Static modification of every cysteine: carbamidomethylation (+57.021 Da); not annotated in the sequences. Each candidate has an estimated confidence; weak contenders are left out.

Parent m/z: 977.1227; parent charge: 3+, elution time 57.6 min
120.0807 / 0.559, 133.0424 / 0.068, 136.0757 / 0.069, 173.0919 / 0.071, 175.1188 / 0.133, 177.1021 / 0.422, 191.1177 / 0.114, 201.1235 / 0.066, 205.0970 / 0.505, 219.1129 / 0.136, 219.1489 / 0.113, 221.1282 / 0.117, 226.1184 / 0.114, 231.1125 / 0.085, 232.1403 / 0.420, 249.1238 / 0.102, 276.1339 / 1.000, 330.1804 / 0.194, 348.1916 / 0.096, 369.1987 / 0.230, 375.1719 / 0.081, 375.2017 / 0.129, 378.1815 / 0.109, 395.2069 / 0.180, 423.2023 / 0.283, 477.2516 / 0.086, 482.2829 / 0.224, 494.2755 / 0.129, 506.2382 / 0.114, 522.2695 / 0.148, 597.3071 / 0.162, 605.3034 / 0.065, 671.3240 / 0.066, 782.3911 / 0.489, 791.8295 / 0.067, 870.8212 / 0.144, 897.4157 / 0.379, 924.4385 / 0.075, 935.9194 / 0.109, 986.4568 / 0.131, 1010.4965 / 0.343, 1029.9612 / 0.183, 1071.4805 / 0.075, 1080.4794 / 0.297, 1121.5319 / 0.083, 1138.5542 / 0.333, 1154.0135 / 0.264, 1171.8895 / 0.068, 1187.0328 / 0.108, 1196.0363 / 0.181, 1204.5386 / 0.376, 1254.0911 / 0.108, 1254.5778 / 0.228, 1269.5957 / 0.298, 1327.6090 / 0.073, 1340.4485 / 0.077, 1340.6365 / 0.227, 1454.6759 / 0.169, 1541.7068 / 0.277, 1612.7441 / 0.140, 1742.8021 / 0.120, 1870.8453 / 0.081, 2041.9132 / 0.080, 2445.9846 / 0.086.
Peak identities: 175.1188 y1; 232.1403 y2; 369.1987 y3; 482.2829 y4; 597.3071 y5; 782.3911 y7; 897.4157 y8; 1010.4965 y9; 1138.5542 y10; 1269.5957 y11; 1340.6365 y12; 1454.6759 y13; 1541.7068 y14; 1612.7441 y15; 1870.8453 y17; 935.9194 y17++; 1029.9612 y19++; 1080.4794 y20++; 1154.0135 y21++; 1204.5386 y22++; 1327.6090 y24++; 205.0970 b2; 276.1339 b3; 423.2023 b4; 522.2695 b5; 1121.5319 y10-NH3; 1071.4805 y20-H2O++; 1196.0363 y22-NH3++; 605.3034 b6-H2O; 177.1021 a2; 395.2069 a4; 494.2755 a5; 191.1177 int. FA-CO; 201.1235 int. VT; 219.1129 int. FA; 221.1282 int. TF-CO; 231.1125 int. TF-H2O; 249.1238 int. TF; 330.1804 int. FVT-H2O; 348.1916 int. FVT; 120.0807 imm. F
Peptide call: GFAFVTFTSTEEASNAMQLDGQDLHGR (almost certain)
Modified residues: none
Molecular formula: C126H189N35O44S
Theoretical neutral mass: 2928.3348 Da
Matched intensity: 81%
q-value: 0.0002
Order not fixed by the main ion series: G1-F2, S9-T10, G21-Q22

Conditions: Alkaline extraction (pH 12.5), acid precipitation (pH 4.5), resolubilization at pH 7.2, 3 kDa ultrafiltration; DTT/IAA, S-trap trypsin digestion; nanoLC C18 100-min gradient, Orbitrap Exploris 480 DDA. Conditions of this sample: organism: Brassica napus; material: rapeseed protein isolate; extract: alkaline extraction, acid precipitation, soluble at pH 7.2, ultrafiltration 3 kDa. Protease used: trypsin. Instrument: Orbitrap Exploris 480; fragmentation: HCD.